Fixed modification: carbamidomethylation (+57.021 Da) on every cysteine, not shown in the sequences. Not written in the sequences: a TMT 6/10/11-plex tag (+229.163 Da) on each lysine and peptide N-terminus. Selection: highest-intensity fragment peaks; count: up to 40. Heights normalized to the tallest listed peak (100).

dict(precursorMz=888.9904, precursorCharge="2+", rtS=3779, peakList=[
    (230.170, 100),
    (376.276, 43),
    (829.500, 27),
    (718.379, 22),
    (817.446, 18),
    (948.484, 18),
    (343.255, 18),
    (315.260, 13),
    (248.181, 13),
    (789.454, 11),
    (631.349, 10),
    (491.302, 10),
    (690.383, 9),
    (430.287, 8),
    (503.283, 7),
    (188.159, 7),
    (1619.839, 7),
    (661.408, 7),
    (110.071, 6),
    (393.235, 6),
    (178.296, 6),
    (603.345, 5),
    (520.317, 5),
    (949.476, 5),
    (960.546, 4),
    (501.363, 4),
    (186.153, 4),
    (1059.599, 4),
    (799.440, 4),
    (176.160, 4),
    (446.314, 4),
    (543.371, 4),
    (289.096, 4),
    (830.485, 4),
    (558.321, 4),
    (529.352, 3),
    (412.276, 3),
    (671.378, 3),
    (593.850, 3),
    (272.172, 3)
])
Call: LCQSVMPAGIDK (99%)
Elemental formula: C71[13C]8H135N17[15N]2O22S2
Monoisotopic mass: 1775.9680 Da
Mass error: -1.0 ppm
Share of listed intensity explained: 76%
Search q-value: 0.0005
Measured neutral mass: 1775.966 Da
Cleavage: one end was not made by the enzyme
Order taken from the database: P7-A8, G9-I10
Peak assignments: {"230.170": "cleaved tag", "289.096": "int. CQ", "315.260": "a1+", "343.255": "b1+", "376.276": "y1+", "491.302": "y2+", "503.283": "b2+", "603.345": "a3+", "631.349": "b3+", "661.408": "y4+", "690.383": "a4+", "718.379": "b4+", "789.454": "a5+", "799.440": "b5-H2O+", "817.446": "b5+", "829.500": "y6+", "948.484": "b6+", "960.546": "y7+", "1059.599": "y8+"}

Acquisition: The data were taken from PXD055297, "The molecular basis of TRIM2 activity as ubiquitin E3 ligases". Species listed for the study: Homo sapiens and Mus musculus. Recorded for this sample: method: TMT isobaric labelling, high pH reversed-phase fractionation, nanoLC-MS/MS DDA; fraction: fraction 3. Digestion enzyme: trypsin. Fragmentation by HCD.